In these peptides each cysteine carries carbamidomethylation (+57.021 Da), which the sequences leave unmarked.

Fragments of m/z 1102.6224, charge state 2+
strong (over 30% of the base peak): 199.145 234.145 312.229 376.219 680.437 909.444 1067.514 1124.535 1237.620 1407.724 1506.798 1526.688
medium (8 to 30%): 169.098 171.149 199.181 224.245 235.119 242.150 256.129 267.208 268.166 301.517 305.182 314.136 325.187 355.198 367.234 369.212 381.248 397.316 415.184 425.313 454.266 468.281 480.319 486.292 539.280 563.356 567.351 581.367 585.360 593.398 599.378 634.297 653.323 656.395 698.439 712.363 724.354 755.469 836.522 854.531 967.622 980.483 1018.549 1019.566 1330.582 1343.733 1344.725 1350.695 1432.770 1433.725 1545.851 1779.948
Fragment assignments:
234.145  y2 +SK
305.182  y3 +A
376.219  y4 +A
539.280  y5 +Y
653.323  y6 +N
909.444  y9 +GQA
980.483  y10 +A
1067.514  y11 +S
1124.535  y12 +G
1237.620  y13 +L
1350.695  y14 +L
1407.724  y15 +G
1506.798  y16 +V
199.145  b2 +VV
312.229  b3 +L
425.313  b4 +I
599.378  b6 +SS
698.439  b7 +V
854.531  b9 +VG
967.622  b10 +L
581.367  b6-H2O
680.437  b7-H2O
836.522  b9-H2O
171.149  a2
397.316  a4
ID: VVLISSVVGLLGSAGQANYAASK (confidence 99%)
Molecular formula: C98H166N26O31; Calculated monoisotopic mass: 2203.2212 Da; Error: +4.1 ppm; Cleavages seen: 17 of 22; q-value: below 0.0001

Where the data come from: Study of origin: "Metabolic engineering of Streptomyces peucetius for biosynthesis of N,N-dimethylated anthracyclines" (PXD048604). Source organism: Streptomyces peucetius subsp. caesius. Digest: trypsin. These are HCD spectra acquired on Q Exactive HF.